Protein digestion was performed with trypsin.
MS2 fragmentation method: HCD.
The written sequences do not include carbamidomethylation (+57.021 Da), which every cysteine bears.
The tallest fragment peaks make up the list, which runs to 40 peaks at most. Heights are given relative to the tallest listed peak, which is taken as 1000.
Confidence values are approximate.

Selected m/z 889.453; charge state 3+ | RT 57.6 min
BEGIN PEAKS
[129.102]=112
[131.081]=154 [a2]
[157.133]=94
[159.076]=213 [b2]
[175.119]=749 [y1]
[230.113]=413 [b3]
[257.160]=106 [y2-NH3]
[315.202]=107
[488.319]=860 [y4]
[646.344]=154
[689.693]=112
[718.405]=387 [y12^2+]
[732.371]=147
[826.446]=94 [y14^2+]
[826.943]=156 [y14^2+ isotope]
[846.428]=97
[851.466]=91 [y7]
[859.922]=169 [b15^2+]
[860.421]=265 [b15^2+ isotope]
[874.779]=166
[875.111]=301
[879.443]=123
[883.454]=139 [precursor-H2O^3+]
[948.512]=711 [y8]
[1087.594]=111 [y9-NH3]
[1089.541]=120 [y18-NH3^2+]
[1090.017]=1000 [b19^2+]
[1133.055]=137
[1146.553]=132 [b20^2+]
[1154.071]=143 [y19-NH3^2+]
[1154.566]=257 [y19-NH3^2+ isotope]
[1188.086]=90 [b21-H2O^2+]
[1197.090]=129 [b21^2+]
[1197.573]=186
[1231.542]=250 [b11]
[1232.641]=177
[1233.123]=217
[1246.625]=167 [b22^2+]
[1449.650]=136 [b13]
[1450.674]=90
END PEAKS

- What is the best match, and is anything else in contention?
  {"SAAIEEERESEFALRPTFDLTVR": "99%"}

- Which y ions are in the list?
  y1, y4, y7, y8, y12 and y14.

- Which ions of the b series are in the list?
  b2, b3, b11, b13, b15, b19, b20, b21 and b22.

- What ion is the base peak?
  The identity of the m/z 1090.017 peak is b19^2+: the first 19 residues (SAAIEEERESEFALRPTFD), charge 2+.

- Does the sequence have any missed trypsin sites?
  1, C-terminal to R8.